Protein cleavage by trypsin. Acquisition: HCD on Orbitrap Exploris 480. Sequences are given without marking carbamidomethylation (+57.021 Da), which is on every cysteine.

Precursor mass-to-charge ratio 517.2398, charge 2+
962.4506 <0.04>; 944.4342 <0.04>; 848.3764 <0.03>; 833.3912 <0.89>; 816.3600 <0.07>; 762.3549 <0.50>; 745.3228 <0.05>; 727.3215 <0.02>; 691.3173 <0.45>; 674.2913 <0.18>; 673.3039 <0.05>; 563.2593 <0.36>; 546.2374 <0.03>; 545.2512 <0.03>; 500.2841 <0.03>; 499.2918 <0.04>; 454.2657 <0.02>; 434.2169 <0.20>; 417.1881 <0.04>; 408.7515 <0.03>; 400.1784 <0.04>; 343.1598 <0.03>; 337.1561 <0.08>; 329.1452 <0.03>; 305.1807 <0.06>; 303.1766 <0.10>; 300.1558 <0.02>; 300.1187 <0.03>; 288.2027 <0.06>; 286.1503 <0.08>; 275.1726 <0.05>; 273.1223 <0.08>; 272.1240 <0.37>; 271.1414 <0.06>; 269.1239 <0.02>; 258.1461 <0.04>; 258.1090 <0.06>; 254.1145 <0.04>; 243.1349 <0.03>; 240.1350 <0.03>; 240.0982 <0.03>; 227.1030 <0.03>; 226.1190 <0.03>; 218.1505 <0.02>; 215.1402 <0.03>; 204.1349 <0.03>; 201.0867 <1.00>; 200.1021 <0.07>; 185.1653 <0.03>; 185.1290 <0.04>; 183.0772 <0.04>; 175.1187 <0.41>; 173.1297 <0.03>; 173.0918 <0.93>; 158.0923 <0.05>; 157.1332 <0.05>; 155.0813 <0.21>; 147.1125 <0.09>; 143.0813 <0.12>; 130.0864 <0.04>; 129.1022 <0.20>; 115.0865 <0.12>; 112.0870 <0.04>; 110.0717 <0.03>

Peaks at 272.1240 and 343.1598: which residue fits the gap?
gap=71.0358; residue=alanine (A); residue mass=71.0371

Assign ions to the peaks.
112.0870	imm(R-NH3)
115.0865	int(AA-CO)
143.0813	int(AA)
158.0923	y1-NH3
173.0918	a2
175.1187	y1
183.0772	b2-H2O
200.1021	int(AQ)
201.0867	b2
240.0982	int(QE-H2O)
254.1145	b3-H2O
258.1090	int(QE)
271.1414	int(AAQ)
272.1240	b3
286.1503	y2-NH3
303.1766	y2
329.1452	int(AQE)
337.1561	y5-H2O^2
343.1598	b4
400.1784	int(EAAQ)
417.1881	y3-NH3
434.2169	y3
545.2512	y4-H2O
546.2374	y4-NH3
563.2593	y4
673.3039	y5-H2O
674.2913	y5-NH3
691.3173	y5
745.3228	y6-NH3
762.3549	y6
816.3600	y7-NH3
833.3912	y7

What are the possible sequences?
* AEAAQEMQR (confident)

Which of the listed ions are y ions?
y1, y2, y3, y4, y5, y6 and y7.